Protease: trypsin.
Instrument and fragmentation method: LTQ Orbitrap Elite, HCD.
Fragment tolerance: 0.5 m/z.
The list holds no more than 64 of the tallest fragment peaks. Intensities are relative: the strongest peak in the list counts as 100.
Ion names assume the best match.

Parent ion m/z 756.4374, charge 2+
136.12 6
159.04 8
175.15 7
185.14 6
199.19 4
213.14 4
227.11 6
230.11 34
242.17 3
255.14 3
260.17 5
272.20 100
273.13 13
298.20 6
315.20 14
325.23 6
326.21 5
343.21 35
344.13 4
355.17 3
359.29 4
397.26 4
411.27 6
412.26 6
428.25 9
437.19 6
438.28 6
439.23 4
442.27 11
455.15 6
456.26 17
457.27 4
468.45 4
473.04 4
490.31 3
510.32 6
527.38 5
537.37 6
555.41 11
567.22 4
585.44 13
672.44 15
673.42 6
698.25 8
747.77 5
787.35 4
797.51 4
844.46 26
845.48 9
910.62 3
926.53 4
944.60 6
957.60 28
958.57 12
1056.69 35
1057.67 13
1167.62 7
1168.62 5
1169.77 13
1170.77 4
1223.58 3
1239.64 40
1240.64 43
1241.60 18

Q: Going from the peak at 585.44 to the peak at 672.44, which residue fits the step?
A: The gap equals 87.00 and corresponds to serine (S), which has a residue mass of 87.03.

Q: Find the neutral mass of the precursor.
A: Mass (neutral) 1510.860 Da, computed as (m/z − 1.00728) × 2.

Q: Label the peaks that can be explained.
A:
* 260.17 = y2 +IK
* 359.29 = y3 +V
* 585.44 = y5 +PE
* 672.44 = y6 +S
* 844.46 = y8 +GD
* 957.60 = y9 +I
* 1056.69 = y10 +V
* 1169.77 = y11 +I
* 159.04 = b2 +TG
* 230.11 = b3 +A
* 343.21 = b4 +L
* 456.26 = b5 +I
* 555.41 = b6 +V
* 242.17 = y2-18
* 213.14 = b3-17
* 325.23 = b4-18
* 438.28 = b5-18
* 537.37 = b6-18
* 315.20 = a4
* 428.25 = a5
* 527.38 = a6
* 457.27 = b5 isotope
* 673.42 = y6 isotope
* 845.48 = y8 isotope
* 958.57 = y9 isotope
* 1057.67 = y10 isotope
* 1170.77 = y11 isotope

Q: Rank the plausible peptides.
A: TGALIVIGDSPEVIK
Confidence: high